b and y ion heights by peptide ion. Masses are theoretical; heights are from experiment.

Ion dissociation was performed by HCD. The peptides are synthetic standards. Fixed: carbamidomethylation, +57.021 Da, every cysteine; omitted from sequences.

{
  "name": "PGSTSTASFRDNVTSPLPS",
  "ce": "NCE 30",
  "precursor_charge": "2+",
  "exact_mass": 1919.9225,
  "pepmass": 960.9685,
  "masses": [155.081, 203.103, 242.114, 316.187, 343.161, 413.239, 430.193, 500.271, 602.278, 611.278, 660.813, 711.336, 754.852, 789.892, 803.379, 859.921, 992.480, 1107.506, 1221.549, 1232.627, 1319.659, 1320.618, 1390.696, 1421.666, 1491.744, 1508.698, 1718.834],
  "heights": [50, 999, 60, 30, 50, 90, 30, 40, 20, 40, 70, 50, 100, 20, 110, 100, 20, 30, 20, 20, 50, 80, 30, 50, 70, 100, 50],
  "label": ["b2", "y2", "b3", "y3", "b4", "y4", "b5", "y5", "b7", "b12^2", "b13^2", "b14^2", "b15^2", "y15^2", "b16^2", "b17^2", "b10", "b11", "b12", "y11", "y12", "b13", "y13", "b14", "y14", "b15", "b17"]
}

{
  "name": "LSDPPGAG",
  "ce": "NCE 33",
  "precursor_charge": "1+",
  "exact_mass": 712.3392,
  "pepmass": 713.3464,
  "masses": [301.151, 316.150, 398.203, 413.203, 510.256, 513.230, 567.277, 638.314],
  "heights": [300, 40, 999, 30, 30, 40, 10, 100],
  "label": ["y4", "b3", "y5", "b4", "b5", "y6", "b6", "b7"]
}

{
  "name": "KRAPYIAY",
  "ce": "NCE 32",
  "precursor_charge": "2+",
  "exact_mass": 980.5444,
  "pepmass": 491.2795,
  "masses": [182.081, 253.118, 285.203, 308.682, 356.240, 365.224, 400.742, 453.293, 616.357, 729.441, 800.478, 853.457],
  "heights": [999, 609, 50, 200, 40, 240, 120, 20, 679, 729, 410, 20],
  "label": ["y1", "y2", "b2", "b5^2", "b3", "b6^2", "b7^2", "b4", "b5", "b6", "b7", "y7"]
}

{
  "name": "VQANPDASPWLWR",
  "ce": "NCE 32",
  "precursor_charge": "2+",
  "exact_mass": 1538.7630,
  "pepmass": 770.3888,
  "masses": [175.119, 228.134, 299.171, 361.198, 413.214, 474.282, 510.267, 564.285, 621.307, 660.362, 757.414, 844.446, 915.484, 1030.510, 1127.563, 1241.606, 1312.643],
  "heights": [190, 659, 270, 80, 100, 60, 20, 110, 20, 30, 310, 200, 400, 140, 999, 200, 450],
  "label": ["y1", "b2", "b3", "y2", "b4", "y3", "b5", "y9^2", "y10^2", "y4", "y5", "y6", "y7", "y8", "y9", "y10", "y11"]
}